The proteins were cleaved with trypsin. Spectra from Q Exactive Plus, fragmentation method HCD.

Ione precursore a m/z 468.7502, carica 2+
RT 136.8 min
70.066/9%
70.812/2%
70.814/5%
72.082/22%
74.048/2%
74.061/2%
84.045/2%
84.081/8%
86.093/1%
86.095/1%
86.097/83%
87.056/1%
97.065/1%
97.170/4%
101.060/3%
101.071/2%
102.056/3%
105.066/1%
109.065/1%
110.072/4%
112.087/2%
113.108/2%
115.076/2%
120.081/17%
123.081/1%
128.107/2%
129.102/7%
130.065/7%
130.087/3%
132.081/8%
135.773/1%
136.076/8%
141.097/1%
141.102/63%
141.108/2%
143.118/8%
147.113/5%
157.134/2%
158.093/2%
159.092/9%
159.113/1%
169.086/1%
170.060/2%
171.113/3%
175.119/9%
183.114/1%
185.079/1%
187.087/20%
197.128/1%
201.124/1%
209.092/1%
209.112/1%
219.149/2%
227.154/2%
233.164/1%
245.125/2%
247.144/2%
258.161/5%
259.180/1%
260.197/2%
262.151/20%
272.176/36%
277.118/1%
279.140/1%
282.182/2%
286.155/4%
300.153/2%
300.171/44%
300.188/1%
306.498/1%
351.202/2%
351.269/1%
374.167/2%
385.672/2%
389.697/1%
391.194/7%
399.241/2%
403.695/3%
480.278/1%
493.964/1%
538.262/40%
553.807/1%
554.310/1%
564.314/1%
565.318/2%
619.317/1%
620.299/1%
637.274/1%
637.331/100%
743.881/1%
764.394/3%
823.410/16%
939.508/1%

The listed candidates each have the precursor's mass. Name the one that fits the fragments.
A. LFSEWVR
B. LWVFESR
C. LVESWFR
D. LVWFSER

Answer: B
Ion matches (b and y): 2 for A, 8 for B, 2 for C and 5 for D.

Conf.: 99%
Identified fragments:
175.119 → y1
262.151 → y2
391.194 → y3
538.262 → y4
637.331 → y5
823.410 → y6
300.171 → b2
399.241 → b3
158.093 → y1-NH3
245.125 → y2-NH3
374.167 → y3-NH3
619.317 → y5-H2O
620.299 → y5-NH3
403.695 → y6-NH3++
272.176 → a2
219.149 → internal VF-CO
247.144 → internal VF
258.161 → internal WV-CO
277.118 → internal FE
286.155 → internal WV
72.082 → imm(V)
84.045 → imm(E-H2O)
86.097 → imm(L/I)
102.056 → imm(E)
112.087 → imm(R-NH3)
120.081 → imm(F)
159.092 → imm(W)